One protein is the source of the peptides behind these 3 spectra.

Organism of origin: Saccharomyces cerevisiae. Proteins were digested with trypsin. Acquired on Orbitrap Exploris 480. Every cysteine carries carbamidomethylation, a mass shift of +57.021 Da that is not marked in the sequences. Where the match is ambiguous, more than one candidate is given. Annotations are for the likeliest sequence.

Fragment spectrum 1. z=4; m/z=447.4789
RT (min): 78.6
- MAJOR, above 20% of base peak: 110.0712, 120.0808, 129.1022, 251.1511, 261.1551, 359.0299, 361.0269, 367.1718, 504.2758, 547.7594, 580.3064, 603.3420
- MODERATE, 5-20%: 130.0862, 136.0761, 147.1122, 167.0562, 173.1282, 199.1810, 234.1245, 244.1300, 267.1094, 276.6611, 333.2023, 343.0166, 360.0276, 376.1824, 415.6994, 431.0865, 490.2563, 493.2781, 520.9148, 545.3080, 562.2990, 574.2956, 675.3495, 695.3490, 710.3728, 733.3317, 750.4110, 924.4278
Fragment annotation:
147.1122  y1+ +K
261.1551  y2+ +N
376.1824  y3+ +D
504.2758  y4+ +K
603.3420  y5+ +V
750.4110  y6+ +F
547.7594  y9++ +DDN
520.9148  y13+++
493.2781  b4+
580.3064  b5+ +S
129.1022  y1-H2O+
130.0862  y1-NH3+
244.1300  y2-NH3+
562.2990  b5-H2O+
199.1810  a2+
251.1511  int(LH)
267.1094  int(HE)
110.0712  H immonium
120.0808  F immonium
Possible identities:
1) LLHESIDDNFVKDNK	very high

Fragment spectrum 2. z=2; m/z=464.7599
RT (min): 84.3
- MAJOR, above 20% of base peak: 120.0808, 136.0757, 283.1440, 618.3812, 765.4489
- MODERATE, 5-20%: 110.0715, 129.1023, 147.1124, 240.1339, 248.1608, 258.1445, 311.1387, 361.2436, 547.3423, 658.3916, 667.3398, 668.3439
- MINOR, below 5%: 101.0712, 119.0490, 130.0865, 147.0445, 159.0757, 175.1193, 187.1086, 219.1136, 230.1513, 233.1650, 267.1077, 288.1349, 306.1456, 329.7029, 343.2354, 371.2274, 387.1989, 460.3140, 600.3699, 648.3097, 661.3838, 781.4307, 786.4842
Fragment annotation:
147.1124  y1+ +K
248.1608  y2+ +T
361.2436  y3+ +L
460.3140  y4+ +V
547.3423  y5+ +S
618.3812  y6+ +A
765.4489  y7+ +F
311.1387  b2+ +YF
129.1023  y1-H2O+
130.0865  y1-NH3+
230.1513  y2-H2O+
343.2354  y3-H2O+
600.3699  y6-H2O+
283.1440  a2+
159.0757  int(AS)
187.1086  int(SV)
219.1136  int(FA)
240.1339  int(ASV-H2O)
258.1445  int(ASV)
288.1349  int(FAS-H2O)
306.1456  int(FAS)
371.2274  int(ASVL)
120.0808  F immonium
136.0757  Y immonium
Possible identities:
1) YFASVLTK	very high

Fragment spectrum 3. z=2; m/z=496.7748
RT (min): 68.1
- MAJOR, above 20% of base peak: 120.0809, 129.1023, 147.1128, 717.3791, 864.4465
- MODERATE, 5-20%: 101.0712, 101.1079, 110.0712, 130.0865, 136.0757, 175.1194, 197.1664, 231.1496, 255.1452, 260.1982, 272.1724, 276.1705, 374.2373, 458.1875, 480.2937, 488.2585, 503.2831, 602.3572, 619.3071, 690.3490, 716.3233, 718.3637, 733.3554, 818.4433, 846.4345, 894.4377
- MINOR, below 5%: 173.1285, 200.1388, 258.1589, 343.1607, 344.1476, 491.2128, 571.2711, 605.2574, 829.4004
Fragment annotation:
147.1128  y1+ +K
260.1982  y2+ +L
374.2373  y3+ +N
503.2831  y4+ +E
602.3572  y5+ +V
717.3791  y6+ +D
864.4465  y7+ +F
276.1705  b2+ +KF
619.3071  b5+ +DVE
733.3554  b6+ +N
846.4345  b7+ +L
129.1023  y1-H2O+
130.0865  y1-NH3+
258.1589  b2-H2O+
716.3233  b6-NH3+
829.4004  b7-NH3+
101.1079  a1+
818.4433  a7+
488.2585  parent-NH3++
343.1607  int(VEN)
344.1476  int(DVE)
458.1875  int(DVEN)
491.2128  int(FDVE)
120.0809  F immonium
Possible identities:
1) KFDVENLK	very high

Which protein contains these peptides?
Mitochondrial aspartate-glutamate transporter AGC1 (AGC1, Q12482).

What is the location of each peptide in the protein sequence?
YFASVLTK (20-27), KFDVENLK (144-151), LLHESIDDNFVKDNK (200-214).

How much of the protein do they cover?
Of the 902 residues in the protein, the peptides cover 31, or 3%.